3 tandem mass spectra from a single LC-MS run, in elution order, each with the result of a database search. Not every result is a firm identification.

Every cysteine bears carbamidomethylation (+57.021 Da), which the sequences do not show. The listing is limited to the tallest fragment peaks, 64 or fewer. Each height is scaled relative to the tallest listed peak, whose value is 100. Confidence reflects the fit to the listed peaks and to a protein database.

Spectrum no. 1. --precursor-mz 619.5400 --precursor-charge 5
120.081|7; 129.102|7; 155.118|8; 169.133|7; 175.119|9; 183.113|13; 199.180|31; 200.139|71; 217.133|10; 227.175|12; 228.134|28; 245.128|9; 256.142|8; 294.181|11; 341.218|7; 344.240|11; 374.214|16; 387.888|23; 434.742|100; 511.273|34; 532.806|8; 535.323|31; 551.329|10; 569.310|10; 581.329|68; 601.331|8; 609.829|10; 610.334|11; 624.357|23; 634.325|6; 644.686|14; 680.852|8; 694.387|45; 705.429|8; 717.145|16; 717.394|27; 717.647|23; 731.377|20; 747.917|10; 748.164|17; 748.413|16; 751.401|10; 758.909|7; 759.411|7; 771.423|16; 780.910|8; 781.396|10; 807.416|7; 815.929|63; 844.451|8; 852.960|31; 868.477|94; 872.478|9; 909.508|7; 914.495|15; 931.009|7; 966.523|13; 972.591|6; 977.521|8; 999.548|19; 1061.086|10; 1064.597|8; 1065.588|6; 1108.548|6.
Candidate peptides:
#1 NLNIQLKWKRPPENEAPPVPFLHAQR as its M+1 isotope | 0.70
#2 NLNIQLKWKRPPEN[Deamidated]EAPPVPFLHAQR | 0.05
#3 NLN[Deamidated]IQLKWKRPPENEAPPVPFLHAQR | 0.05
What each peak is under the best match: 120.081 -> immonium F | 175.119 -> y1 | 200.139 -> a2 | 217.133 -> int. PF-CO | 228.134 -> b2 | 245.128 -> int. PF | 256.142 -> y4²⁺ | 294.181 -> int. PPV | 341.218 -> int. LNI | 374.214 -> y3 | 387.888 -> y10³⁺ | 434.742 -> y7²⁺ | 511.273 -> y4 | 532.806 -> y9²⁺ | 581.329 -> y10²⁺ | 624.357 -> y5 | 644.686 -> b16³⁺ | 771.423 -> y6 | 868.477 -> y7 | 931.009 -> b15²⁺ | 966.523 -> b16²⁺ | 1064.597 -> y9

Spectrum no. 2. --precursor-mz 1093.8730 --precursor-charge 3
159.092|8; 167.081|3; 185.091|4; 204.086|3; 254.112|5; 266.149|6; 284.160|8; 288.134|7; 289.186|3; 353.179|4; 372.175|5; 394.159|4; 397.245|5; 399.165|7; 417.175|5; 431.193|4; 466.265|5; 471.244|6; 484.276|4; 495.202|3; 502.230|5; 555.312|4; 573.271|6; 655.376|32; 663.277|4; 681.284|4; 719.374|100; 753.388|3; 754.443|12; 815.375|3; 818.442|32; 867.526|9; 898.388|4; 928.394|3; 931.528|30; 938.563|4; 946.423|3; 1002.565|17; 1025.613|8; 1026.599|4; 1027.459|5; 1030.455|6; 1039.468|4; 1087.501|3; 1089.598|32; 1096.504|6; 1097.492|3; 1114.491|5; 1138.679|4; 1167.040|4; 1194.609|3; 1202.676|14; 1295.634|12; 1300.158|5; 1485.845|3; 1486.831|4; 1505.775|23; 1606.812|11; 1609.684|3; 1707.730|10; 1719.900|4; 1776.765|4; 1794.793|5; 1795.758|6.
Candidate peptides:
#1 WTEYTPDPNHGFYVSPSVLSALVPSM[Oxidation]VAAK | 0.90
PTMs: oxidation on M26
Precursor mass error: +0.4 ppm
Order taken from the database: W1-T2, Y4-T5, P6-V14, S17-V18, P24-V27, A28-K30
What each peak is: 159.092 -> immonium W | 167.081 -> int. SP-H2O | 185.091 -> int. SP | 266.149 -> int. VSP-H2O | 284.160 -> int. VSP | 288.134 -> b2 | 289.186 -> y3 | 394.159 -> int. TEY | 397.245 -> int. PSVL | 399.165 -> b3-H2O | 417.175 -> b3 | 431.193 -> int. VPSM[Oxidation] | 466.265 -> y9²⁺ | 484.276 -> int. PSVLS | 502.230 -> int. PSM[Oxidation]VA | 555.312 -> int. PSVLSA | 573.271 -> int. PSM[Oxidation]VAA | 655.376 -> y7-CH4SO | 663.277 -> b5-H2O | 681.284 -> b5 | 719.374 -> y7 | 754.443 -> y8-CH4SO | 818.442 -> y8 | 867.526 -> y9-CH4SO | 931.528 -> y9 | 938.563 -> y10-CH4SO | 946.423 -> b16²⁺ | 1002.565 -> y10 | 1030.455 -> b18-H2O²⁺ | 1039.468 -> b18²⁺ | 1087.501 -> b19-NH3²⁺ | 1089.598 -> y11 | 1138.679 -> y12-CH4SO | 1202.676 -> y12 | 1300.158 -> y25²⁺ | 1485.845 -> y15 | 1707.730 -> b14 | 1776.765 -> b15-H2O | 1794.793 -> b15

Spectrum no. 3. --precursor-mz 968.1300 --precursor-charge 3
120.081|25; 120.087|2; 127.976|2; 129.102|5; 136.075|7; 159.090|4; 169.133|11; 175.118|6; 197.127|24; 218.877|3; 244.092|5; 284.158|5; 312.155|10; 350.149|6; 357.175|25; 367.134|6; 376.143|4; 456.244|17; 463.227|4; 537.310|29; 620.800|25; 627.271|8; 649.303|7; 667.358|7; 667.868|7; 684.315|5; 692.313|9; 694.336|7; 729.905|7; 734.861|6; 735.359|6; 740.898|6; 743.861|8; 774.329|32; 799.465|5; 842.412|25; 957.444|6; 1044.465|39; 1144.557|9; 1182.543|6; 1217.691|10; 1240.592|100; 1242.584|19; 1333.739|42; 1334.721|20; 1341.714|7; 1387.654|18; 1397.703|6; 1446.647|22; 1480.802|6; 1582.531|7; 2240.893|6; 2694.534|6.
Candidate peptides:
#1 PVDWEESPLFNSLFPVSDGSNYFVR as its M+1 isotope | 0.90
PTMs: none
Order taken from the database: P1-V2, W4-E5, E6-L13, P15-V16, G19-V24
What each peak is: 120.081 -> immonium F | 136.075 -> immonium Y | 159.090 -> immonium W | 169.133 -> a2 | 175.118 -> y1 | 197.127 -> b2 | 284.158 -> a3 | 312.155 -> b3 | 620.800 -> y11²⁺ | 627.271 -> b5 | 694.336 -> y12²⁺ | 842.412 -> y7 | 957.444 -> y8 | 1044.465 -> y9 | 1182.543 -> b10-H2O | 1240.592 -> y11 | 1387.654 -> y12

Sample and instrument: The sample is from Homo sapiens. The peptides come from proteins digested with trypsin. The peptide ions were fragmented by HCD.